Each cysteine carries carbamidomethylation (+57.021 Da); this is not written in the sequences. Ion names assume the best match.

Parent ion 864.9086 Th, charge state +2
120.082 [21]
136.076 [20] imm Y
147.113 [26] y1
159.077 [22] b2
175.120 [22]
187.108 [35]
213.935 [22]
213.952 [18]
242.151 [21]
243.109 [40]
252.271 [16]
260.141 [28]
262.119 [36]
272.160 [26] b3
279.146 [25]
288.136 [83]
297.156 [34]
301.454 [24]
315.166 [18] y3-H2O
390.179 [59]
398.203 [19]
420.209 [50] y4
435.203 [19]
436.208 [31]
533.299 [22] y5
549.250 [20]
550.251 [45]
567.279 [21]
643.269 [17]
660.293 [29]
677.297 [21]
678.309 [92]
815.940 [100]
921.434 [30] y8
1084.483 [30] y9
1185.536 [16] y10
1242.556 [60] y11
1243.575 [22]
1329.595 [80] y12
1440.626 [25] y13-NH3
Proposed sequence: TGLQSGTYCDIISGEK (prob. 99%)
Mods: only the fixed ones
Explained intensity: 32%
Backbone bonds with an ion: 10 of 15
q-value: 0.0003
Source protein: Alpha-amylase (amy2al2, Q6DHR7)
Protein positions: 458-473
Organism: Danio rerio
Peptide ends: one end was not made by the enzyme

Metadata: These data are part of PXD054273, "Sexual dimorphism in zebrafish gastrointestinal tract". Taxon: Danio rerio. GI tract homogenized in 1% SDS with sonication; proteins run ~2 cm into 12% SDS-PAGE, in-gel reduction, alkylation and trypsin digestion; peptides extracted with formic acid/acetonitrile; label-free LC-MS/MS on Q Exactive HF. Protein cleavage by trypsin. How were the spectra acquired? On Q Exactive HF, using HCD.